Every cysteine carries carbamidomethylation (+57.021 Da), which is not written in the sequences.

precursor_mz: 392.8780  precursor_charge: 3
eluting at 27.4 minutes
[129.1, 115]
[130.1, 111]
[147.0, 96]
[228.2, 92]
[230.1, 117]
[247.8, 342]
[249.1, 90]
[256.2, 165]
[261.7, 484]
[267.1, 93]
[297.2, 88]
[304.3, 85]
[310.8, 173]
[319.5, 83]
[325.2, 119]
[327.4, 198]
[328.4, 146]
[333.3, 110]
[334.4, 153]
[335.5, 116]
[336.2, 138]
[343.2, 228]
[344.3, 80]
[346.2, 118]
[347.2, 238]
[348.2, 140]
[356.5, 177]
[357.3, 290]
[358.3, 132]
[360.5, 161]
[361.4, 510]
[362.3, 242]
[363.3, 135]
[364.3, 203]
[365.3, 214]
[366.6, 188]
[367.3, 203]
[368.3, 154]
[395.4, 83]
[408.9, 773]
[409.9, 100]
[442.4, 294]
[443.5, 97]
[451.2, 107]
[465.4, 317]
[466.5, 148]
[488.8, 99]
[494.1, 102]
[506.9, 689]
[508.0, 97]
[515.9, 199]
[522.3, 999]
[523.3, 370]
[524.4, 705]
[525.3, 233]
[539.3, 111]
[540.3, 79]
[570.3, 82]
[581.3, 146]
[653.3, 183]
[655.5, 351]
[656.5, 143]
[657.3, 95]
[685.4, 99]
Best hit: RVEHMYLTK (confidence 0.99)
Modifications: none | Precursor error: +0.0 ppm | Explained intensity: 51% | Protein's organism: Trypanosoma cruzi | Precursor neutral mass: 1175.612 Da
Fragment assignments: 361.4 is y3; 524.4 is y4; 655.5 is y5; 256.2 is b2; 522.3 is b4; 261.7 is b4++; 653.3 is b5; 327.4 is b5++; 408.9 is b6++; 465.4 is b7++; 515.9 is b8++; 506.9 is b8-H2O++; 228.2 is a2; 357.3 is a3; 523.3 is b4 isotope; 525.3 is y4 isotope; 656.5 is y5 isotope

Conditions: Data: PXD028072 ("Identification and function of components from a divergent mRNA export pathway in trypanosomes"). Sample species: Trypanosoma cruzi Dm28c. The study looks for protein interactors of the mRNA export factors TcSub2 and TceIF4AIII in Trypanosoma cruzi, to find new parts of the trypanosome mRNA maturation and export machinery. Each bait purification is paired with a wild-type control purification. Sample details: strain: Dm28c; genotype: wild type. Protease for the digest: trypsin. Instrument of acquisition: LTQ Orbitrap XL ETD. Expect fragment mass errors of up to 0.5 m/z.